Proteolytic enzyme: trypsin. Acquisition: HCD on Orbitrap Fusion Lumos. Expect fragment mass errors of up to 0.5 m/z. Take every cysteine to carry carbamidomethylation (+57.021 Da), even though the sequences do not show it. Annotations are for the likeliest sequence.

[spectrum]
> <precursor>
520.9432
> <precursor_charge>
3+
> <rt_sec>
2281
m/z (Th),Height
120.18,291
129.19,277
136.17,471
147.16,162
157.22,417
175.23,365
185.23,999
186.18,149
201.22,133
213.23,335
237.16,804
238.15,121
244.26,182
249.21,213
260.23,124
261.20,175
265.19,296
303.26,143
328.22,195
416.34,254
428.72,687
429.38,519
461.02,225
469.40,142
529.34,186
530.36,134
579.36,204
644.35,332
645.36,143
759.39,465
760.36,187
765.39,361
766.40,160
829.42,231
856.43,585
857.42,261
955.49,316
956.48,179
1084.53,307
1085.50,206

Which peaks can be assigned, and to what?
136.17 Y immonium, 175.23 y1, 185.23 a2, 213.23 b2, 303.26 y2, 416.34 y3, 469.40 y7-H2O^2, 579.36 y4, 765.39 y6, 766.40 y6 iso1, 955.49 y7, 956.48 y7 iso1, 1084.53 y8, 1085.50 y8 iso1

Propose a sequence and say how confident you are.
IVTYEW(+3.99)GEYLKR
Reliability: 0.90

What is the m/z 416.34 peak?
You are looking at y3 at m/z 416.34, which corresponds to the last 3 residues (LKR), charge 1+.

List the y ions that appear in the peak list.
y1, y2, y3, y4, y6, y7 and y8.

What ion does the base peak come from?
It is a2 at m/z 185.23: the first 2 residues (IV), charge 1+, minus CO.

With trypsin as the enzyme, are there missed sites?
Missed sites: 1, after K11.